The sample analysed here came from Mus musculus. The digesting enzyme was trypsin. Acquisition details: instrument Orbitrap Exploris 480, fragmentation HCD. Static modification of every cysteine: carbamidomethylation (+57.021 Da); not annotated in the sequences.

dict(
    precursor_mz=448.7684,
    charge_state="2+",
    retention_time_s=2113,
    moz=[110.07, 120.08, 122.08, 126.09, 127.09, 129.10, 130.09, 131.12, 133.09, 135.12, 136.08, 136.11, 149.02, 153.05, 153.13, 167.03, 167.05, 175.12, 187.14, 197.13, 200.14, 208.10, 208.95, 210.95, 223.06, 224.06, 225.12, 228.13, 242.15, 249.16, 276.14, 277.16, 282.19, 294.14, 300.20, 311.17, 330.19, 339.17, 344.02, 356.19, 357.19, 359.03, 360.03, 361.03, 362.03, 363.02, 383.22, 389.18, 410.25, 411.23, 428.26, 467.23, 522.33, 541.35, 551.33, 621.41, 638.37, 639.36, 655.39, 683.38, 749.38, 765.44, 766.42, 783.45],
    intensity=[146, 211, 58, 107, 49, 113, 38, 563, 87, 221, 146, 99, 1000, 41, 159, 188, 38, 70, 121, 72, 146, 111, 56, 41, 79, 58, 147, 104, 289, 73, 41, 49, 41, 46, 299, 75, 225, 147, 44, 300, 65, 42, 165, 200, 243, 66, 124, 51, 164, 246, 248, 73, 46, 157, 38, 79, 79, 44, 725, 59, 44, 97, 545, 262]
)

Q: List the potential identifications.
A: LQNIQFK(+6.02)
Reliability: 0.99

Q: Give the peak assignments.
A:
- immonium F, 120.08
- y1-18, 135.12
- y1-17, 136.11
- y1, 153.13
- internal NI-28, 200.14
- b2-17, 225.12
- internal NI, 228.13
- b2, 242.15
- internal QF, 276.14
- y2-18, 282.19
- y2, 300.20
- b3-17, 339.17
- b3, 356.19
- y3-18, 410.25
- y3-17, 411.23
- y3, 428.26
- y4, 541.35
- y5, 655.39
- y6-17, 766.42
- y6, 783.45

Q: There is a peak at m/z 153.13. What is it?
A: m/z 153.13 is identified as y1, representing the last residue (K), charge 1+.

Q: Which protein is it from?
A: Short-chain specific acyl-CoA dehydrogenase, mitochondrial (Acads, Q07417), residues 307 to 313.

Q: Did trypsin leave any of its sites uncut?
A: It has none.